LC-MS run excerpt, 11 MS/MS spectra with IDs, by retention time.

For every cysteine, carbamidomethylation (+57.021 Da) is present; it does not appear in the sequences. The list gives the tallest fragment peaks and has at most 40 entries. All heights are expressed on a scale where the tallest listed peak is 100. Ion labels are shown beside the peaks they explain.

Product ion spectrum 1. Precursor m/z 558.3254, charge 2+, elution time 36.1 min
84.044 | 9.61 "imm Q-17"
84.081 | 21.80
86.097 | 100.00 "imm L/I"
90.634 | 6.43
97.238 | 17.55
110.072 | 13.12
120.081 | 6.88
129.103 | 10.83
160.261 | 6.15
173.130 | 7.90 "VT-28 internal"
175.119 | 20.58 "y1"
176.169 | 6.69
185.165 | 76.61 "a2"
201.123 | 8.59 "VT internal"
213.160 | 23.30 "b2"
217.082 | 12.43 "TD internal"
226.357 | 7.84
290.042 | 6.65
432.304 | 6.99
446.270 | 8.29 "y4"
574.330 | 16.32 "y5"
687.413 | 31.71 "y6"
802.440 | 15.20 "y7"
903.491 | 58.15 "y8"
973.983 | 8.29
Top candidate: LVTDIQTAVR
Confidence in the match: 0.99

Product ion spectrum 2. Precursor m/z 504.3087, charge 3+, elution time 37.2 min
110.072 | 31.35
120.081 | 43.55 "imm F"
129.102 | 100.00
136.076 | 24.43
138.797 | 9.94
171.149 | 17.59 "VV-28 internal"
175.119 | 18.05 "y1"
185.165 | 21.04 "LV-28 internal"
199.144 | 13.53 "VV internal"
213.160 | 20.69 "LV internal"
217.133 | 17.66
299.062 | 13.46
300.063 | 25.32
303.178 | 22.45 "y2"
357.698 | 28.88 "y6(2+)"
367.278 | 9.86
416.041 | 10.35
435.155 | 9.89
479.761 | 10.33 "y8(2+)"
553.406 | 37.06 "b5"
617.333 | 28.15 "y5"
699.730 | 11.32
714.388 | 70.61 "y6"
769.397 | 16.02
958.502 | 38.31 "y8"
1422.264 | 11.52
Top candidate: KLVVLPFPGKEQR
Confidence in the match: 0.90

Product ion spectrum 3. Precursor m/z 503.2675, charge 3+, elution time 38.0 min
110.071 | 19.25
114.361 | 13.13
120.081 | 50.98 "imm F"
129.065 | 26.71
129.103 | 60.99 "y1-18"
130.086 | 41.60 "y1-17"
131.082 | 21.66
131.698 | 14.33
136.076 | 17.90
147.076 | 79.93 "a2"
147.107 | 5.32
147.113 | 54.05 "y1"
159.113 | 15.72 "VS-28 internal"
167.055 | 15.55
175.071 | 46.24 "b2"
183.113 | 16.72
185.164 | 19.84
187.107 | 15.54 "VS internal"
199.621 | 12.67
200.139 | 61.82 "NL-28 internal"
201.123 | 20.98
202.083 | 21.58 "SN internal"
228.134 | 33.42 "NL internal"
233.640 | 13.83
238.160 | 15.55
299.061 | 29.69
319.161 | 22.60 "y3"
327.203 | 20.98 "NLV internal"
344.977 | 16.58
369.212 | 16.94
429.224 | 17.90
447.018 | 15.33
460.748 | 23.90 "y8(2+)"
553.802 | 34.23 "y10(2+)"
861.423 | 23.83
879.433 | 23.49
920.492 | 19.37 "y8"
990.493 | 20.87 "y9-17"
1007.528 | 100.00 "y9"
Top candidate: SSNLVSANRLFGDK
Confidence in the match: 0.90

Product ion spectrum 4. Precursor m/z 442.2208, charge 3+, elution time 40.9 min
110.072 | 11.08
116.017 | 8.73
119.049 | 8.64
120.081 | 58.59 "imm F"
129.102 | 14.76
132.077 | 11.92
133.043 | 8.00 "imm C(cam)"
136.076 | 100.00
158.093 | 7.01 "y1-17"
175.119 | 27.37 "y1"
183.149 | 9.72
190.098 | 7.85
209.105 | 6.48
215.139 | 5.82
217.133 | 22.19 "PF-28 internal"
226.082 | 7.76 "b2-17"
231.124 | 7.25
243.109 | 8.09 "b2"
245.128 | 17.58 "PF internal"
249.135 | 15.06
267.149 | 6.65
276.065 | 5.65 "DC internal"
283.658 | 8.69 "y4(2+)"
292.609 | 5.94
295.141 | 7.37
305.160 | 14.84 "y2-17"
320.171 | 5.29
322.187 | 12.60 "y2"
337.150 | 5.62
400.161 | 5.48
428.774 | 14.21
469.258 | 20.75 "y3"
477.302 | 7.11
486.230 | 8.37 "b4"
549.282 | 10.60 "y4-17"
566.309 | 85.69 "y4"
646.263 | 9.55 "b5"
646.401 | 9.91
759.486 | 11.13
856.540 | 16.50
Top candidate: NQKDCIPFFR
Confidence in the match: 0.99

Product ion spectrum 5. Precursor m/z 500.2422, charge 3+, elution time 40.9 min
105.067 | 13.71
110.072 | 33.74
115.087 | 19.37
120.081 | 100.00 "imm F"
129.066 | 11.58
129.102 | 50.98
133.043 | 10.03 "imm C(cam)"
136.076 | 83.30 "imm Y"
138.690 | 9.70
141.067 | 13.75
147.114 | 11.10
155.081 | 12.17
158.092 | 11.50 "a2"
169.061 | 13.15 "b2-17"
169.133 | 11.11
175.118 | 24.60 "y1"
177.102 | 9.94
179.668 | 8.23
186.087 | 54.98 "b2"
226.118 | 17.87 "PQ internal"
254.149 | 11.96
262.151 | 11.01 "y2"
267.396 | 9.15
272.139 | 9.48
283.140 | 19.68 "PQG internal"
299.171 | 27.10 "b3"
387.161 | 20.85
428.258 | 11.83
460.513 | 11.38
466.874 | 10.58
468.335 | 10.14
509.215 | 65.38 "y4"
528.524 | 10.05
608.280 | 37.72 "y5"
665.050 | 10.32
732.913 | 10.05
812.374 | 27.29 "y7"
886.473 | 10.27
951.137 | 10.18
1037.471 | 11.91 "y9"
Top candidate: ANIYPQGFVSCSR
Confidence in the match: 0.99

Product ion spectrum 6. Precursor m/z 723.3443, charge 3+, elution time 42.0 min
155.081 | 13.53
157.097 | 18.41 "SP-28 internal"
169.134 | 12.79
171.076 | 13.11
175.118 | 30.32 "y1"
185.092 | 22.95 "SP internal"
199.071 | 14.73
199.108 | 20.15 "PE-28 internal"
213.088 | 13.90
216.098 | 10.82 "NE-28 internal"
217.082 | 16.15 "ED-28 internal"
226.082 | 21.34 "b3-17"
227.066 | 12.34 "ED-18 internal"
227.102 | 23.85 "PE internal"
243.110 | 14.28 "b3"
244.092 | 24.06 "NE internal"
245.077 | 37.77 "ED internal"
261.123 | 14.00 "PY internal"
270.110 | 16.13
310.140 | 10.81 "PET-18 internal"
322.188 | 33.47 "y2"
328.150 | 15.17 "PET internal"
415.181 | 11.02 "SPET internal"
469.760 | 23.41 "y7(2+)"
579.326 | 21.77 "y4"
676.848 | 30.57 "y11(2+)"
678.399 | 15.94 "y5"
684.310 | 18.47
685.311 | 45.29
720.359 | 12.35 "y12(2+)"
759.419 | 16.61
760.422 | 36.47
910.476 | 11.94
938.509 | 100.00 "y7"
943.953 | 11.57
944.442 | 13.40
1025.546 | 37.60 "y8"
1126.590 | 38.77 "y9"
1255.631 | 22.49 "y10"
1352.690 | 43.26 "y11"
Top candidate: GANEDELSPETSPYVKEFR
Confidence in the match: 0.99

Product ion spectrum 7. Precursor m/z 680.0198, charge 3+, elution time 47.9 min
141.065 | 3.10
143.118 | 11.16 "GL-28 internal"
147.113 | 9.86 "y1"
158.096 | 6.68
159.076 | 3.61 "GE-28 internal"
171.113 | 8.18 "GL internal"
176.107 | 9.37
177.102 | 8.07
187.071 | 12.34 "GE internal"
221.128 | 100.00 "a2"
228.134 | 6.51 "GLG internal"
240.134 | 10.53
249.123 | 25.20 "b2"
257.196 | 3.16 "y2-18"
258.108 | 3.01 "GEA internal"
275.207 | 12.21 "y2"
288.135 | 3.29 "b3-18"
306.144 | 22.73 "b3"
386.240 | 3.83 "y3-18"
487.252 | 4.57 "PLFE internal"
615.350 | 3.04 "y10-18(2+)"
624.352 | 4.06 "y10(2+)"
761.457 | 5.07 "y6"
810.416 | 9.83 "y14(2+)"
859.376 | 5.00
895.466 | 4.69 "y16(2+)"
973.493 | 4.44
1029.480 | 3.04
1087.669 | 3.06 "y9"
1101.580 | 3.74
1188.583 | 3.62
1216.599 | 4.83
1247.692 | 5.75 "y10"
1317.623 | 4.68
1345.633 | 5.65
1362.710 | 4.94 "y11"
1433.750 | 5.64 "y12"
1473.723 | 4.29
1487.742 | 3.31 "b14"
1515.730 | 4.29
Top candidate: TFGLGEADCGLRPLFEKK
Confidence in the match: 0.99

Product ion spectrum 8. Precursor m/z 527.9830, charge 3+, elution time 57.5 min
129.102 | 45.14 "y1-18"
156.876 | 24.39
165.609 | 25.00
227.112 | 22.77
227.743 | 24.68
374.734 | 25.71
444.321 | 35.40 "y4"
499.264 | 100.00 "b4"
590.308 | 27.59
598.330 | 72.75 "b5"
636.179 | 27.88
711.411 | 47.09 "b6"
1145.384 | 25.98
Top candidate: NRLDVLAQEVALLK
Confidence in the match: 0.90

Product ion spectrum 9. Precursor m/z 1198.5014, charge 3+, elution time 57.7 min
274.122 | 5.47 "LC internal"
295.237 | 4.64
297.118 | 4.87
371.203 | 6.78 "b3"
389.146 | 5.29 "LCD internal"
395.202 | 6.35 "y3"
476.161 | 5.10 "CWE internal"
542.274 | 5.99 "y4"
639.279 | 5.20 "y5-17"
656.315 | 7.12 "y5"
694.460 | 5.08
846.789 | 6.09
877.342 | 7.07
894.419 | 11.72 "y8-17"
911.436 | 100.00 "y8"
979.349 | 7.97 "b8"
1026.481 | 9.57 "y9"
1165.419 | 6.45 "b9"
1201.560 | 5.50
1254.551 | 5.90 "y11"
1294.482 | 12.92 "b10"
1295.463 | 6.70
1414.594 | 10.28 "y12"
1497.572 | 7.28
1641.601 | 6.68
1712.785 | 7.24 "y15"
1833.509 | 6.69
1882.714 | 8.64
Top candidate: VRDACGCCWECANLEGQLCDLDPSANFYGR
Confidence in the match: 0.90

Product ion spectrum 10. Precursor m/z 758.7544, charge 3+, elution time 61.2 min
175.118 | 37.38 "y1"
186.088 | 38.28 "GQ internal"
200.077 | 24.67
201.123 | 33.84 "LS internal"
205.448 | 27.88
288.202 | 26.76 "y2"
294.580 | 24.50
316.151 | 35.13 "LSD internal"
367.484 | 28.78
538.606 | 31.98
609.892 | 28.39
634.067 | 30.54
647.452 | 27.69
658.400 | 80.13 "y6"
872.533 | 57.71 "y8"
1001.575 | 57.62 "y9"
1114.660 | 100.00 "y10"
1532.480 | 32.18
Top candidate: VGLSDLYNGQILETIGGKQLR
Confidence in the match: 0.90

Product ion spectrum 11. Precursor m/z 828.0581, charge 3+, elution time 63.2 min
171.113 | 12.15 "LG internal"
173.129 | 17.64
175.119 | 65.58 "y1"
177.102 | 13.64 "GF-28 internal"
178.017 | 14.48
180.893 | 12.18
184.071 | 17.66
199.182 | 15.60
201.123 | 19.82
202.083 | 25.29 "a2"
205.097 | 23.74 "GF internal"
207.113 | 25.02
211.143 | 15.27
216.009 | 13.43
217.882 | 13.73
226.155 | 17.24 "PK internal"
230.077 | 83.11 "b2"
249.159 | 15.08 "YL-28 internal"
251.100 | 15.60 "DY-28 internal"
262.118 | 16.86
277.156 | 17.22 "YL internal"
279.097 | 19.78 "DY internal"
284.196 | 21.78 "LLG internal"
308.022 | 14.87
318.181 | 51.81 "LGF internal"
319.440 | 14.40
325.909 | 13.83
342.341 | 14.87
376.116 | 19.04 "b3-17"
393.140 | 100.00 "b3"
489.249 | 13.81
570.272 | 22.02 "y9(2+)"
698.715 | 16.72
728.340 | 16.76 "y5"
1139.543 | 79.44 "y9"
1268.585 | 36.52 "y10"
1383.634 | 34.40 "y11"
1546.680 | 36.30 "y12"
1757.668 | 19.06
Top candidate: NDYLLGFLYDEPKGEQFYDR
Confidence in the match: 0.90

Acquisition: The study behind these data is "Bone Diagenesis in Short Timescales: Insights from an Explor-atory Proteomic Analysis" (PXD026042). Biological source: Rattus rattus. Conditions of this sample: material: limb bone; extract: acid-insoluble guanidine hydrochloride extract. The digesting enzyme was trypsin. Acquired on Q Exactive HF.